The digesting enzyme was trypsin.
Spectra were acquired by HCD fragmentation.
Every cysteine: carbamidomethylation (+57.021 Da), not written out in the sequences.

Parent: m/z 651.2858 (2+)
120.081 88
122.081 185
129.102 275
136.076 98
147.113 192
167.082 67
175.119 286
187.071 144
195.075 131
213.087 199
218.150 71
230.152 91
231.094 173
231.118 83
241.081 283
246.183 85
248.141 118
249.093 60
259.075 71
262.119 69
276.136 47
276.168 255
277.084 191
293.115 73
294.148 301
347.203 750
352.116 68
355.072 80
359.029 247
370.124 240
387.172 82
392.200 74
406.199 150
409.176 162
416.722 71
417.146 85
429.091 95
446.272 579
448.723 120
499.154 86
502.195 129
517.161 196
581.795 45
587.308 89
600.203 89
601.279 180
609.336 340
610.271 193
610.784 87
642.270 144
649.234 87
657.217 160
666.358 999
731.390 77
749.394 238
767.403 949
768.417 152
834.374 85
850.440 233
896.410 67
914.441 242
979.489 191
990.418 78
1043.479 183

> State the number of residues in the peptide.
It contains 11 residues.

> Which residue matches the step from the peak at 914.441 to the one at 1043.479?
The separation is 129.038, consistent with glutamate (E) at residue mass 129.043.

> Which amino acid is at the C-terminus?
R, arginine.

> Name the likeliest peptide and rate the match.
EEEM(ox)TGYVATR
Confidence in the match: confident

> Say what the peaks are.
136.076 (imm(Y)); 175.119 (y1); 231.094 (a2); 241.081 (b2-H2O); 249.093 (internal M(ox)T); 259.075 (internal EM(ox)-H2O); 276.168 (y2); 277.084 (internal EM(ox)); 347.203 (y3); 370.124 (b3-H2O); 446.272 (y4); 448.723 (y8-H2O++); 517.161 (b4-H2O); 609.336 (y5); 666.358 (y6); 749.394 (y7-H2O); 767.403 (y7); 850.440 (y8-CH4SO); 914.441 (y8); 979.489 (y9-CH4SO); 1043.479 (y9)

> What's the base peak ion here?
What appears at m/z 666.358 is y6, namely the last 6 residues (GYVATR), charge 1+.

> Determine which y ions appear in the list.
y1, y2, y3, y4, y5, y6, y7, y8 and y9.

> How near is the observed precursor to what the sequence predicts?
Calc. m/z 651.2875, error -2.7 ppm.